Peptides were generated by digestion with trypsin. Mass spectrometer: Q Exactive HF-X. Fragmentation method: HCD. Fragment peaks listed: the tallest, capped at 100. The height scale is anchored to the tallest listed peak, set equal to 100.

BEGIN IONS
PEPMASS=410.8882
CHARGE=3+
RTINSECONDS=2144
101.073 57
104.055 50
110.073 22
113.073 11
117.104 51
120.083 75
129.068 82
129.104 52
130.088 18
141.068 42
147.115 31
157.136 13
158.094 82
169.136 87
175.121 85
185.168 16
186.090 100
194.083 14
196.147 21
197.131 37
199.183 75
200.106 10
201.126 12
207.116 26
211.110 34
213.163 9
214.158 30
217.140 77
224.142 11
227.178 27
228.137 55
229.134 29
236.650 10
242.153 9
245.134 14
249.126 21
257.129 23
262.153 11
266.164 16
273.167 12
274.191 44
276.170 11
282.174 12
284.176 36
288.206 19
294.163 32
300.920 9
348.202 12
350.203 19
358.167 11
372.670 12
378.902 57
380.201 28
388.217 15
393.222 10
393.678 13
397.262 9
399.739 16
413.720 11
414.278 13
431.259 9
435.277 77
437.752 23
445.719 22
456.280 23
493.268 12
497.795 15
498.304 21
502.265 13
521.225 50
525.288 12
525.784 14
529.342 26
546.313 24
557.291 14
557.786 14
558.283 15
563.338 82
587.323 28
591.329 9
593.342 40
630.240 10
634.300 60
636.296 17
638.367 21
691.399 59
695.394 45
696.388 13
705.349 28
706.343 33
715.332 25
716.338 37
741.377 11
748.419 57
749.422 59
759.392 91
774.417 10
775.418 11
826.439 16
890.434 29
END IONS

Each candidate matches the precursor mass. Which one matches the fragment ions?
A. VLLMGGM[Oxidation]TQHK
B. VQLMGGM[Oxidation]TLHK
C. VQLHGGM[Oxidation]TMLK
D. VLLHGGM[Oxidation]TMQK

The answer is B.

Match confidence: high
Labelled peaks:
y1 147.115
y2 284.176
y3 397.262
y4 498.304
y7 759.392
y7^2+ 380.201
y8 890.434
y8^2+ 445.719
y9^2+ 502.265
b2 228.137
y1-H2O 129.104
y1-NH3 130.088
y2-H2O 266.164
y6-CH4SO 638.367
y7-CH4SO 695.394
y7-H2O 741.377
y7-CH4SO^2+ 348.202
y8-CH4SO 826.439
y8-CH4SO^2+ 413.720
y10-H2O^2+ 557.291
y10-NH3^2+ 557.786
b2-NH3 211.110
b7-H2O 715.332
imm. Q 101.073
imm. M 104.055
imm. H 110.073
y10-NH3^2+ M+1 558.283
Likely interfering peptide: AGGAQFLR, 2+, precursor 410.23. Ions: b2 129.068, y1 175.121, b3 186.090, b4 257.129, y2 288.206, y3 435.277, y4 563.338, y6 691.399, y7 748.419